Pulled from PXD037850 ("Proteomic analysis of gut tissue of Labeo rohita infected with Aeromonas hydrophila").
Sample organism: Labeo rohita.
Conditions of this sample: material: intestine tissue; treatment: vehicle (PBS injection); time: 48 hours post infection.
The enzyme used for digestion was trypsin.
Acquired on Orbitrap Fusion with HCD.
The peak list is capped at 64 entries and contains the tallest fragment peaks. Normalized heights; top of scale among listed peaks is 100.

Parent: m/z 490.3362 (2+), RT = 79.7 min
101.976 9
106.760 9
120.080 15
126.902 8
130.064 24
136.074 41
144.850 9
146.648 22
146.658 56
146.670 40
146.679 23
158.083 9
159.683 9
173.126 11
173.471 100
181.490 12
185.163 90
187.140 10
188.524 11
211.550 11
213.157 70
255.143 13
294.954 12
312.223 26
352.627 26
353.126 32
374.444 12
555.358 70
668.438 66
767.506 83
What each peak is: a2 = 185.163; b2 = 213.157; y2-NH3 = 255.143; b3 = 312.223; y5 = 555.358; y6 = 668.438; y7 = 767.506
What it could be:
* IVVLGLLPR 0.90
Formula: C47H86N12O10
Monoisotopic mass: 978.6590 Da
Share of listed intensity explained: 45%
Cleavages seen: 3 of 8
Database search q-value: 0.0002